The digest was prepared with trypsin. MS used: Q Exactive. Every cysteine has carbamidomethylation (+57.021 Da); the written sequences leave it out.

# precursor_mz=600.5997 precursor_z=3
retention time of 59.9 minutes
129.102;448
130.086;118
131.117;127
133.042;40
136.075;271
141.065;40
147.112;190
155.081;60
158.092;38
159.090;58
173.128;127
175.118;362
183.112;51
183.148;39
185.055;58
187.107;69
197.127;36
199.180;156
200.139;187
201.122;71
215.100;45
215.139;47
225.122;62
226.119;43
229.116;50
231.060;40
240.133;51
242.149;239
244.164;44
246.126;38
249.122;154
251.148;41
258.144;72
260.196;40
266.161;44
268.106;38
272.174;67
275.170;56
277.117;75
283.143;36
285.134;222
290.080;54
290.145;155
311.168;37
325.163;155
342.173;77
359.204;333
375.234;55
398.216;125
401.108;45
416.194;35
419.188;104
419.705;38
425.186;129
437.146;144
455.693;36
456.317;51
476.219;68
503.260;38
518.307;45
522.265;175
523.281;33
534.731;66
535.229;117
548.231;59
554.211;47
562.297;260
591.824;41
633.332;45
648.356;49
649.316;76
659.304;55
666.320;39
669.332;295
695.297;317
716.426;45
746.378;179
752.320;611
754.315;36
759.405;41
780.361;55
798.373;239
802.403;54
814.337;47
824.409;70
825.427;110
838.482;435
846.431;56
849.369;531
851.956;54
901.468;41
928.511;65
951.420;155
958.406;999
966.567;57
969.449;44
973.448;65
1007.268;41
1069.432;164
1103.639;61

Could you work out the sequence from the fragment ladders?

A neutral mass of 1798.777 Da follows from the precursor at m/z 600.5997 with charge 3+.

y series, C-terminal end first, starting from the mass of water plus a proton (19.018):
y1 175.118: +156.100 = R
y2 290.145: +115.027 = D
y3 419.188: +129.043 = E
y4 548.231: +129.043 = E
y5 695.297: +147.066 = F
y6 752.320: +57.023 = G
y7 849.369: +97.049 = P
Going from the last y ion to the whole peptide (MH+): 950.42 = an unassigned stretch

Series: b; read from: N-terminus; start: a proton (1.007):
b2 285.134: +284.127 = a gap that may be F + H (this step gives no order)
b3 398.216: +113.082 = L/I
b5 649.316: +251.100 = a gap that may be H + N (this step gives no order)
b6 780.361: +131.045 = M
b8 951.420: +171.059 = a gap that may be G + N (this step gives no order)

That gives <gap 284.127>L<gap 251.100>M<gap 171.059>PGFEEDR; these steps do not settle the rest. L stands for leucine or isoleucine, which have the same mass.

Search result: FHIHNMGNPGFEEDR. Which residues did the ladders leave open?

284.127: FH, 284.127 by calculation
251.100: HN, 251.102 by calculation
171.059: GN, 171.064 by calculation
Its calculated mass is 1798.785 Da, and the precursor gives 1798.777.

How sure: 99%
Labelled peaks:
158.092  y1-NH3
175.118  y1
285.134  b2
290.145  y2
325.163  b5++
398.216  b3
416.194  int NPGF
419.188  y3
425.186  y7++
476.219  b8++
548.231  y4
649.316  b5
695.297  y5
752.320  y6
780.361  b6
849.369  y7
951.420  b8